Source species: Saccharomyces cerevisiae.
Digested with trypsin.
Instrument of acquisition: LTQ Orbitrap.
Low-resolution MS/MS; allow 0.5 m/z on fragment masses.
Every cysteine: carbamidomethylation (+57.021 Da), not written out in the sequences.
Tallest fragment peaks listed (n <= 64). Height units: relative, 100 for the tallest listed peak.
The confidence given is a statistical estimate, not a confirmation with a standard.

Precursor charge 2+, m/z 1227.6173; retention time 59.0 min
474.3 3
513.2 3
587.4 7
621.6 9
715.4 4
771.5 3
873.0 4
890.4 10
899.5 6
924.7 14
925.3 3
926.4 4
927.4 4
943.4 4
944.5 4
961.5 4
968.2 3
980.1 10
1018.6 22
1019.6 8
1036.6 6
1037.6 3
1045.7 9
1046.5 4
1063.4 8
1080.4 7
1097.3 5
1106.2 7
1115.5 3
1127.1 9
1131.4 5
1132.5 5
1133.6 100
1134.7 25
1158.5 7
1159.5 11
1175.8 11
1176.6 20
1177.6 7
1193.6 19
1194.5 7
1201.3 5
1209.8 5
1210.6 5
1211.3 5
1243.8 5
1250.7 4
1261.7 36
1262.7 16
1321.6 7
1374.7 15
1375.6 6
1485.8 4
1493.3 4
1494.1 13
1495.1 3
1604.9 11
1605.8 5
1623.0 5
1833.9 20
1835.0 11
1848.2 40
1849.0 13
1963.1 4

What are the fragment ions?
621.6 is y5, 1036.6 is y8 +NWD, 1133.6 is y9 +P, 1494.1 is y12 +LIK(+6.02), 1623.0 is y13 +E, 1848.2 is y15 +PQ, 924.7 is y15^2, 1045.7 is y17^2 +NQ, 1127.1 is y18^2 +Y, 961.5 is b8, 1321.6 is b11 +LIK(+6.02), 1833.9 is b15, 1963.1 is b16 +E, 474.3 is y4-18, 1018.6 is y8-18, 1250.7 is y10-17, 1604.9 is y13-18, 943.4 is b8-18, 1019.6 is y8-18 M+1, 1037.6 is y8 M+1, 1134.7 is y9 M+1, 1495.1 is y12 M+1, 1605.8 is y13-18 M+1, 1835.0 is b15 M+1, 1849.0 is y15 M+1

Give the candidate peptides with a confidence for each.
SNYNQPQELIK(+6.02)PNWDEELPK(+6.02)
Estimated confidence: 0.99

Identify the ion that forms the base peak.
Peak m/z 1133.6 -> y9: the last 9 residues (PNWDEELPK), charge 1+.

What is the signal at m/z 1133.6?
The ion at m/z 1133.6 is y9, corresponding to the last 9 residues (PNWDEELPK), charge 1+.

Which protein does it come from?
ATP-dependent RNA helicase DBP2 (DBP2, P24783), residues 50 to 69.